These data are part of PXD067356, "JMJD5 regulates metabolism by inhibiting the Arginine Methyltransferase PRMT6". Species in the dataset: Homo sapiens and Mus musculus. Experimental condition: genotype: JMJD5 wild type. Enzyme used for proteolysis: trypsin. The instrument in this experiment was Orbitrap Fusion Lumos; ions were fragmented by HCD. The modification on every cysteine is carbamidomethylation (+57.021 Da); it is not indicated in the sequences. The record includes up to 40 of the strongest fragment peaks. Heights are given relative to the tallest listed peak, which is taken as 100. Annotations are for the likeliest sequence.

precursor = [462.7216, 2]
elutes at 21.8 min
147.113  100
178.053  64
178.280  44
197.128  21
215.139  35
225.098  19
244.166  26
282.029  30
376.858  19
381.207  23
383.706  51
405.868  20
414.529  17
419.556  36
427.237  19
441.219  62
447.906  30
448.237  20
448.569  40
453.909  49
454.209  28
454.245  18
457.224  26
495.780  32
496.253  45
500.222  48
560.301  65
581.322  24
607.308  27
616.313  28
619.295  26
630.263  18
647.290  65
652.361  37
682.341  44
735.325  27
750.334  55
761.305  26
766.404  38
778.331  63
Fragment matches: 147.113 [y1], 581.322 [y4], 652.361 [y5], 766.404 [y6], 383.706 [y6++], 500.222 [b4], 647.290 [b5], 778.331 [b6], 630.263 [b5-NH3], 761.305 [b6-NH3], 619.295 [a5], 750.334 [a6], 454.209 [precursor-NH3++]
Sequences that fit:
#1 (carb)-DNARFMK, highly likely
PTMs: carbamylation on the N-terminus; Formula: C38H61N13O12S; Calculated monoisotopic mass: 923.4283 Da; Precursor mass error: +0.3 ppm; Backbone bonds with an ion: 6 of 6; Neutral mass: 923.429 Da; Residues the ladder does not order: none